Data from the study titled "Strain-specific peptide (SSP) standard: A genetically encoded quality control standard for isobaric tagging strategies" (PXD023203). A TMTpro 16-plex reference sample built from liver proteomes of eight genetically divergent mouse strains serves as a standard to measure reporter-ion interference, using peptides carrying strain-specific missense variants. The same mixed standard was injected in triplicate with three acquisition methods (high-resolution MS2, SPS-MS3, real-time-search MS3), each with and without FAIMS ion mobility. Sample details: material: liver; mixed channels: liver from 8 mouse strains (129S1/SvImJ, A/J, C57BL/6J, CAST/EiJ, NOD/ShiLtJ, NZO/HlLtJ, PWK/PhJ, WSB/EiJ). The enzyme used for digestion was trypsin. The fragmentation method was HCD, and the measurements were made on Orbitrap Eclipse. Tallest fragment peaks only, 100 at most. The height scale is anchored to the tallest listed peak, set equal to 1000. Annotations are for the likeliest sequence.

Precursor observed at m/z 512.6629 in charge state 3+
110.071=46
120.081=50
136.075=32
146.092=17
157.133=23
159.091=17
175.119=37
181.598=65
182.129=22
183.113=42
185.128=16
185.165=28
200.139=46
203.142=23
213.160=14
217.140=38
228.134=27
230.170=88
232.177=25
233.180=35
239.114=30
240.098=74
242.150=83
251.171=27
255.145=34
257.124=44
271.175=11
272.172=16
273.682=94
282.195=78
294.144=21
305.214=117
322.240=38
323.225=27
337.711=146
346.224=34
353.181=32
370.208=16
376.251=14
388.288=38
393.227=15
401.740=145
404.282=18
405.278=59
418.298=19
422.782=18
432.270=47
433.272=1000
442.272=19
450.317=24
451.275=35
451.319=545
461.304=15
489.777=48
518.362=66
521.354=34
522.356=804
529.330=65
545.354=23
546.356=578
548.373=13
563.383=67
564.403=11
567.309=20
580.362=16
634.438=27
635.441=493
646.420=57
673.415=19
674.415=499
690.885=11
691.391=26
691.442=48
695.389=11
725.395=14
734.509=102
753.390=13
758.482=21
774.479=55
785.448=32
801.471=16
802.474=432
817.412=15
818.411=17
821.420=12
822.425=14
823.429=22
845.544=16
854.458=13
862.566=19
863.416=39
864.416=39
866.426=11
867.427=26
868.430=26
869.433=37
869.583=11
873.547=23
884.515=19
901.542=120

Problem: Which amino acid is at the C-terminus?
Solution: K, lysine.

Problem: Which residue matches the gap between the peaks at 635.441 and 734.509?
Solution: The gap equals 99.068 and corresponds to valine (V), which has a residue mass of 99.068.

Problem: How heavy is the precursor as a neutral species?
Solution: Applying (m/z − 1.00728) × 3 yields 1534.967 Da.

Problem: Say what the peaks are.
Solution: [(451.319, "y1 +K(+304.21)"), (522.356, "y2 +A"), (635.441, "y3 +I"), (734.509, "y4 +V"), (862.566, "y5 +Q"), (433.272, "b1 +(+304.21)-Q"), (546.356, "b2 +L"), (674.415, "b3 +Q"), (802.474, "b4 +Q"), (901.542, "b5 +V"), (845.544, "y5-NH3"), (529.330, "b2-NH3"), (785.448, "b4-NH3"), (884.515, "b5-NH3"), (405.278, "a1"), (518.362, "a2"), (646.420, "a3"), (774.479, "a4"), (873.547, "a5"), (157.133, "IA-CO internal"), (185.128, "IA internal"), (185.165, "VI-CO internal"), (200.139, "QV-CO internal"), (213.160, "VI internal"), (228.134, "QV internal"), (242.150, "LQ internal"), (257.124, "QQ internal"), (370.208, "LQQ internal"), (305.214, "whole tag")]

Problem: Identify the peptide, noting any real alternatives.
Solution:
  (+304.21)-QLQQVIAK(+304.21) - firm

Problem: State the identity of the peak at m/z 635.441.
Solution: The m/z 635.441 peak is y3, meaning the last 3 residues (IAK), charge 1+.

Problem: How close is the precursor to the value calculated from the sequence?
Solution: The computed m/z is 512.6637; the error is therefore -1.5 ppm.

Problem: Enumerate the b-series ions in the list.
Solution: b1, b2, b3, b4 and b5.